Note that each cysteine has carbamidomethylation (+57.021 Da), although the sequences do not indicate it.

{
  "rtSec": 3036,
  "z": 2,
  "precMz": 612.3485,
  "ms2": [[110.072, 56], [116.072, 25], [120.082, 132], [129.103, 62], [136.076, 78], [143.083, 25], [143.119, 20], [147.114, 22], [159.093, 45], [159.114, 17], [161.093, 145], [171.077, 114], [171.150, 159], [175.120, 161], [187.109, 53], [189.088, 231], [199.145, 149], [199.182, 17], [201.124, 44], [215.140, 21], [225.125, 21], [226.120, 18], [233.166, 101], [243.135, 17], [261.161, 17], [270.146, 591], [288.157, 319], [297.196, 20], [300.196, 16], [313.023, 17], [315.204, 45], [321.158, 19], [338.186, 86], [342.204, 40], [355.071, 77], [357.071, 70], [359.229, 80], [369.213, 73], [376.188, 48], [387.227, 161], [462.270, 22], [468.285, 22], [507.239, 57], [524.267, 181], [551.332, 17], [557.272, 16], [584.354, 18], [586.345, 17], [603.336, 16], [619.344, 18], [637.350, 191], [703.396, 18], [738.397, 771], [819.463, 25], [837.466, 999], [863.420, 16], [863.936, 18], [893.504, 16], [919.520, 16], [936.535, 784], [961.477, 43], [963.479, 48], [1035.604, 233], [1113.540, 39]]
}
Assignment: TSVVVTLWYR
Confidence: 99%
PTMs: none | Chemical formula: C58H90N14O15 | Theoretical neutral mass: 1222.6710 Da | Intensity explained: 83% | Bond coverage: 8 of 9 | Protein: Cyclin-dependent kinase 6 (CDK6, Q00534) | Protein positions: 177-186 | Protein's organism: Homo sapiens
Peak labels:
175.120,y1
338.186,y2
524.267,y3
637.350,y4
738.397,y5
837.466,y6
936.535,y7
1035.604,y8
189.088,b2
288.157,b3
387.227,b4
321.158,y2-NH3
507.239,y3-NH3
819.463,y6-H2O
171.077,b2-H2O
270.146,b3-H2O
369.213,b4-H2O
468.285,b5-H2O
161.093,a2
359.229,a4
603.336,prec-H2O²⁺
159.114,internal-SV-CO
171.150,internal-VV-CO
187.109,internal-SV
199.145,internal-VV
201.124,internal-VT
215.140,internal-TL
300.196,internal-VVT
136.076,Y immonium
159.093,W immonium

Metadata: Source species: Homo sapiens. Fragmentation = HCD.